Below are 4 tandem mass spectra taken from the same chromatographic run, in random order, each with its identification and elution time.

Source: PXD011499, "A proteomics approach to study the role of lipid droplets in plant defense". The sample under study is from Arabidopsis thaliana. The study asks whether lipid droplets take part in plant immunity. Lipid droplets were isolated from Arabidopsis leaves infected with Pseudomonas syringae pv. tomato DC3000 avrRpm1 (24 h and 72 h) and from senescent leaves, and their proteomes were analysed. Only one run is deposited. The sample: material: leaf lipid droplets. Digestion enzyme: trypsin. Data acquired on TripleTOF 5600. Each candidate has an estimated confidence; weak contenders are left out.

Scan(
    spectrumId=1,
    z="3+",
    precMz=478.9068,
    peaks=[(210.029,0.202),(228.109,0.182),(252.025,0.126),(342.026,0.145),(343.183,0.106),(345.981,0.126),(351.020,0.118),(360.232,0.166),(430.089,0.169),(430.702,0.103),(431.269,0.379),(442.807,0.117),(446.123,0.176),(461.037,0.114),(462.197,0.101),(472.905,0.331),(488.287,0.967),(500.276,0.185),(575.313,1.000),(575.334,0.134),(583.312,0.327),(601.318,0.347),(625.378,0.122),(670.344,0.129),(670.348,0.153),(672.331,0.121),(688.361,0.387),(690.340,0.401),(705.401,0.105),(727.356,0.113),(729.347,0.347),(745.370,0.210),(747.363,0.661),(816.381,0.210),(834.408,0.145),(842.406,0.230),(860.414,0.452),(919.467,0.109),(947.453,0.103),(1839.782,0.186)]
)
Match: KLEETSGDSGANVK 99%
What each peak is:
575.313 y6
488.287 y5
747.363 y8
860.414 b8
690.340 y7
688.361 b6
431.269 y4
601.318 b5
729.347 y8-H2O
472.905 p-H2O^3+
583.312 b5-H2O
745.370 b7
816.381 y9-H2O
500.276 b4
834.408 y9
670.344 b6-H2O
672.331 y7-H2O
727.356 b7-H2O
430.702 b8^2+
RT (min): 22.2

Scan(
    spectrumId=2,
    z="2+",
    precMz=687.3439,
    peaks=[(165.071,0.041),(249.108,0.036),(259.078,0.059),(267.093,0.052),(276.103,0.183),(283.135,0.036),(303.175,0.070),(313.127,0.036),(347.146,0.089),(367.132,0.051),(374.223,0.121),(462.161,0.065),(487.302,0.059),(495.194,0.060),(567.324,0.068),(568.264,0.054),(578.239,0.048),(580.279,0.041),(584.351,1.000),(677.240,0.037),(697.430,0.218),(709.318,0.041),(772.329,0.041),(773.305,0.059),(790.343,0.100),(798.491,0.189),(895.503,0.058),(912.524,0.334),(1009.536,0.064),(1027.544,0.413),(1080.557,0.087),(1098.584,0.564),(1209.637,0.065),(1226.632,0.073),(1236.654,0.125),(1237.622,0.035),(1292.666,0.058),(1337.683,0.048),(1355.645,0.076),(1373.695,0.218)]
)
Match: M[Oxidation]QADNTLPLAQR 99%
What each peak is:
584.351 y5
1098.584 y10
1027.544 y9
912.524 y8
697.430 y6
798.491 y7
276.103 b2
790.343 b7
1226.632 y11
303.175 y2
567.324 y5-NH3
462.161 b4
1209.637 y11-NH3
1009.536 y9-H2O
259.078 b2-NH3
487.302 y4
773.305 b7-NH3
895.503 y8-NH3
772.329 b7-H2O
RT (min): 40.9

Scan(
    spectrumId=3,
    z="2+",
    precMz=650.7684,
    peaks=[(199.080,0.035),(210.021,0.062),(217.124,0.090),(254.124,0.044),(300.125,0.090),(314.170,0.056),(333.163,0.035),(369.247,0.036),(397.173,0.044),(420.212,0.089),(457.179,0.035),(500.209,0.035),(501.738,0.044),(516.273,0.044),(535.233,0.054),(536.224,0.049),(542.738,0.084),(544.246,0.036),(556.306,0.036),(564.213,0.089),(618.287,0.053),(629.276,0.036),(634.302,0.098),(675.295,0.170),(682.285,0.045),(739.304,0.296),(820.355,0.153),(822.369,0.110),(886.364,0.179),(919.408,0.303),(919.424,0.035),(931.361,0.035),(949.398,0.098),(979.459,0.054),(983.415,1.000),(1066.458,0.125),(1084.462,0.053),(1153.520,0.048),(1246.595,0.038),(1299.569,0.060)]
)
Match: ESTPFGM[Oxidation]DSGEK 99%
What each peak is:
983.415 y9
739.304 y7
886.364 y8
675.295 y7-CH4SO
1066.458 y10-H2O
822.369 y8-CH4SO
420.212 y4
564.213 internal PFGM[Oxidation]D
542.738 y10^2+
535.233 y5
1084.462 y10
397.173 b4-H2O
544.246 b5-H2O
919.424 y9-CH4SO
RT (min): 32.0

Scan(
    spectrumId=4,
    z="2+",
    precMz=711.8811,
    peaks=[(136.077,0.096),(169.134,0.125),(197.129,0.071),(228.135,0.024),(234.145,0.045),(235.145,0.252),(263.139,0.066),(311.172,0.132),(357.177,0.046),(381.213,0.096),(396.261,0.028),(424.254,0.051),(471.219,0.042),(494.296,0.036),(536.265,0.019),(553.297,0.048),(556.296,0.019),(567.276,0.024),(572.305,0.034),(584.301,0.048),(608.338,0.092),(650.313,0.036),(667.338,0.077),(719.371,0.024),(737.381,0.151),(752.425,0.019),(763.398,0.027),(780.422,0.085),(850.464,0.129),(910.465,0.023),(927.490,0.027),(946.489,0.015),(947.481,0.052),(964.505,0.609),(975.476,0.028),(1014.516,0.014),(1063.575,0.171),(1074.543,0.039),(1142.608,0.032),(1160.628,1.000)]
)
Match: YVPVNLENIFSK 99%
What each peak is:
1160.628 y10
964.505 y8
235.145 a2
1063.575 y9
737.381 y6
311.172 internal PVN
850.464 y7
169.134 internal VP-CO
381.213 y3
136.077 imm Y
608.338 y5
667.338 internal PVNLEN
197.129 internal VP
263.139 b2
947.481 y8-NH3
424.254 internal PVNL
553.297 internal PVNLE
357.177 internal NLE
234.145 y2
471.219 internal NLEN
494.296 y4
572.305 y10-NH3^2+
1142.608 y10-H2O
228.135 internal NL
719.371 y6-H2O
946.489 y8-H2O
RT (min): 74.1